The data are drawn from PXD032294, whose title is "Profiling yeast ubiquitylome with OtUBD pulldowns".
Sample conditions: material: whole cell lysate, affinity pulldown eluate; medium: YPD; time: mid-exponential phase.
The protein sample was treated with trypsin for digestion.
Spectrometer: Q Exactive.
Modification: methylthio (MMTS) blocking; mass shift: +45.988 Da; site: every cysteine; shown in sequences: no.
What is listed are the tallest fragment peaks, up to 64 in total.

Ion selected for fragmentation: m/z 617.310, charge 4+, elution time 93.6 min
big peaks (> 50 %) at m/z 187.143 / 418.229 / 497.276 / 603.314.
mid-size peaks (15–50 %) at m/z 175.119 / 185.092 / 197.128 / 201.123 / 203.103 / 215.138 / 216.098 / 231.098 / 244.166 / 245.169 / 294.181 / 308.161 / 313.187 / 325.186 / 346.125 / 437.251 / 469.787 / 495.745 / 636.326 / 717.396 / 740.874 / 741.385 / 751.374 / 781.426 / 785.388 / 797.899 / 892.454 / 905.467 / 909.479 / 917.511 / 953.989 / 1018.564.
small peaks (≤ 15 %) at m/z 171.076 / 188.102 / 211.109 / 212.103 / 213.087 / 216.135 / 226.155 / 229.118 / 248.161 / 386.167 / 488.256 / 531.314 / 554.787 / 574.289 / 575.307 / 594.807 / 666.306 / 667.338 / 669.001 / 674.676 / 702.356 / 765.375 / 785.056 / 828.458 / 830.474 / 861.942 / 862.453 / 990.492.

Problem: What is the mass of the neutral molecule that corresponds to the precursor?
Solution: A neutral mass of 2465.211 Da follows from (m/z − 1.00728) × 4.

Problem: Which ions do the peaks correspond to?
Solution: 175.119 -> y1+ | 437.251 -> y3+ | 497.276 -> y8++ | 554.787 -> y9++ | 603.314 -> y10++ | 667.338 -> y11++ | 740.874 -> y12++ | 797.899 -> y13++ | 861.942 -> y14++ | 905.467 -> y15++ | 953.989 -> y16++ | 636.326 -> y16+++ | 674.676 -> y17+++ | 751.374 -> y19+++ | 785.056 -> y20+++ | 215.138 -> b2+ | 594.807 -> y10-NH3++ | 197.128 -> b2-H2O+ | 187.143 -> a2+ | 185.092 -> internal PS | 201.123 -> internal EV-CO | 203.103 -> internal TT | 211.109 -> internal EV-H2O | 213.087 -> internal DP | 216.135 -> internal SK | 229.118 -> internal EV | 231.098 -> internal TE | 313.187 -> internal PSK | 346.125 -> internal TED | 702.356 -> internal PSKNFQ

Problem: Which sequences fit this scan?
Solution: ITTEDPSKNFQPDTGRLEVYR, probability 99%

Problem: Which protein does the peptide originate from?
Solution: Pyruvate carboxylase 2 (PYC2, P32327), residues 363 to 383.

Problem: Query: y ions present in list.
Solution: y1, y3, y8, y9, y10, y11, y12, y13, y14, y15, y16, y17, y19 and y20.

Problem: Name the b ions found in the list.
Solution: b2.